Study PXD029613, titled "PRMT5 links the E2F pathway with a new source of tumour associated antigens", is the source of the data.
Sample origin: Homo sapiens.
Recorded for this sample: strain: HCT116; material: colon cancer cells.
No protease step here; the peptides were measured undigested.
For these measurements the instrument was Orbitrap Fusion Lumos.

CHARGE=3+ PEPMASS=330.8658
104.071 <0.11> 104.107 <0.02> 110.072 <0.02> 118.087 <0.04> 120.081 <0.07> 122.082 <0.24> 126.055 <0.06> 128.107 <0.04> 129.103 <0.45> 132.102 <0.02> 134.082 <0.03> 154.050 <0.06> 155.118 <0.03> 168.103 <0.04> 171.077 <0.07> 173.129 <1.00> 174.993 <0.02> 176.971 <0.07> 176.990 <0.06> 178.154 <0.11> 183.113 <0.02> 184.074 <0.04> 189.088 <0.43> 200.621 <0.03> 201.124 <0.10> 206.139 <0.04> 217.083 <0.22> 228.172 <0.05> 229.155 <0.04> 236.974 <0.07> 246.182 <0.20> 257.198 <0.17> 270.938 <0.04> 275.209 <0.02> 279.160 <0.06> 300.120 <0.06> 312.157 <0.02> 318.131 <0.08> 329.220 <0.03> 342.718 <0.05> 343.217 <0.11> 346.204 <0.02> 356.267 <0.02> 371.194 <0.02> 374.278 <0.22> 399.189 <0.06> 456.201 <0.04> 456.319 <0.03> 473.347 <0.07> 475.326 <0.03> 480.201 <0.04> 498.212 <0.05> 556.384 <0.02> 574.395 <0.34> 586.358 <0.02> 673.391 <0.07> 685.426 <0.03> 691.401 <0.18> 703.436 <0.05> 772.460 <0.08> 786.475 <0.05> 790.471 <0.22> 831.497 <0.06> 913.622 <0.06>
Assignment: SLSETVKKV
Confidence in the match: 0.99
Theoretical neutral mass: 989.5757 Da | Share of listed intensity explained: 59% | Bonds covered: 7 of 8 | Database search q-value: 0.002 | Measured neutral mass: 989.576 Da | Residues whose order the peaks leave open: S1-L2
Ions assigned:
  118.087 y1
  173.129 a2
  183.113 b2-H2O
  189.088 int(SE-CO)
  201.124 b2
  217.083 int(SE)
  228.172 y2-H2O
  229.155 y2-NH3
  246.182 y2
  257.198 int(KK)
  300.120 int(SET-H2O)
  318.131 int(SET)
  329.220 int(TVK)
  343.217 y6-H2O++
  356.267 y3-H2O
  374.278 y3
  399.189 b4-H2O
  456.319 y4-NH3
  473.347 y4
  556.384 y5-H2O
  574.395 y5
  685.426 y6-H2O
  703.436 y6
  772.460 y7-H2O
  790.471 y7